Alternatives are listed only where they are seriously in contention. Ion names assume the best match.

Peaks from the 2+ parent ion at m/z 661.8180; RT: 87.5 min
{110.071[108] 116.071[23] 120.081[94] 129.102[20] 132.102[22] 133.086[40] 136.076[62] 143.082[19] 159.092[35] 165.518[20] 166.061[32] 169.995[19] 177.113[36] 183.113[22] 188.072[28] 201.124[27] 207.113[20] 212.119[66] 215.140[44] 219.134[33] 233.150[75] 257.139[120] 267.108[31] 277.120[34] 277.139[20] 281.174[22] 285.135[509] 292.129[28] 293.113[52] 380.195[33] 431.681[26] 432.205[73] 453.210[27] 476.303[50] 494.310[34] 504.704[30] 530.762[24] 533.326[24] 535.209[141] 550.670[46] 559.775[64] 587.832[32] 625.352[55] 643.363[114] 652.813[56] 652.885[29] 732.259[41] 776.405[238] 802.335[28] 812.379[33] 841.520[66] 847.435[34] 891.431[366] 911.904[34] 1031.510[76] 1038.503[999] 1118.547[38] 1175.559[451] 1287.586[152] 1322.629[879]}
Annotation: 292.129 (y2), 776.405 (y7), 891.431 (y8), 1038.503 (y9), 1175.559 (y10), 285.135 (b2), 432.205 (b3), 1031.510 (b9), 1118.547 (b10), 559.775 (b10²⁺), 380.195 (y7-NH3²⁺), 257.139 (a2), 652.813 (p-H2O²⁺), 1322.629 (p), 110.071 (Imm-H), 120.081 (Imm-F), 159.092 (Imm-W)
Plausible peptides: {"FHFDGSRIASW": 0.99}
Modified residues: none; Formula: C62H83N17O16; Calculated monoisotopic mass: 1321.6204 Da; Precursor mass error: +0.8 ppm; Bonds covered: 6 of 10; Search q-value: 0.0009; Species: Homo sapiens; Precursor neutral mass: 1321.621 Da

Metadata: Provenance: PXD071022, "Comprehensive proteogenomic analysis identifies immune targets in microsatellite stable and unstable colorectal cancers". Derived from Homo sapiens. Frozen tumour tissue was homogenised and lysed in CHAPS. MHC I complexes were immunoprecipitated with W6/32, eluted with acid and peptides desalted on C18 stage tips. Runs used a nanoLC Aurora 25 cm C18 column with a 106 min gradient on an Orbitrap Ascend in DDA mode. Sample details: material: primary tumor tissue (colon); clinical group: colorectal adenocarcinoma; extract: HLA class I peptides (W6/32 immunoprecipitation). Keep in mind that nobody digested this sample with a protease before measuring it. Measured on Orbitrap Ascend.